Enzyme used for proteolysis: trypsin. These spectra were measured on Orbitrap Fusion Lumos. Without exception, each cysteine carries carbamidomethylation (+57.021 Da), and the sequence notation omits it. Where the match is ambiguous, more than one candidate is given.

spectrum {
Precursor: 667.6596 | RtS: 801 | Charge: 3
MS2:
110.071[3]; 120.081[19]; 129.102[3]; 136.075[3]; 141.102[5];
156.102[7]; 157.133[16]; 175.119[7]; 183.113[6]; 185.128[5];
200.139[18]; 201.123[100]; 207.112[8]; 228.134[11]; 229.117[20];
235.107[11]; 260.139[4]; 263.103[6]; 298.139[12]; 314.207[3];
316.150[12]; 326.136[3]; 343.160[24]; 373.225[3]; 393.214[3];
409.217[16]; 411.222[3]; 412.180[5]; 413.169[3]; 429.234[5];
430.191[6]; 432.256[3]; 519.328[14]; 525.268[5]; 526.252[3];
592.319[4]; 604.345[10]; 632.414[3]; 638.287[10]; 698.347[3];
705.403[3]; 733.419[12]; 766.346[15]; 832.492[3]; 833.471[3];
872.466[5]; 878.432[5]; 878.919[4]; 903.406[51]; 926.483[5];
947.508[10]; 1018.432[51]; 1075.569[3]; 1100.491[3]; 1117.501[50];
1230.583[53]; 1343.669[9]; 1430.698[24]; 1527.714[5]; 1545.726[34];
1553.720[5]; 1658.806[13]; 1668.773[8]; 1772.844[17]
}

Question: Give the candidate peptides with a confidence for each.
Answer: DINLDSIIVDHQNDSFR, 99%

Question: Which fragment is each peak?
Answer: y1 = 175.119, y3 = 409.217, y5 = 638.287, y6 = 766.346, y7 = 903.406, y8 = 1018.432, y9 = 1117.501, y10 = 1230.583, y11 = 1343.669, y12 = 1430.698, y13 = 1545.726, y14 = 1658.806, y15 = 1772.844, b2 = 229.117, b3 = 343.160, y13-H2O = 1527.714, b3-NH3 = 326.136, a2 = 201.123, internal-IN-CO = 200.139, internal-SF-CO = 207.112, internal-IN = 228.134, internal-SF = 235.107, internal-LDS-H2O = 298.139, internal-SII = 314.207, internal-LDS = 316.150, internal-LDSI = 429.234, internal-NLDS = 430.191, immonium H = 110.071, immonium F = 120.081

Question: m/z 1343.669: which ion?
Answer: At m/z 1343.669: y11, corresponding to the last 11 residues (IIVDHQNDSFR), charge 1+.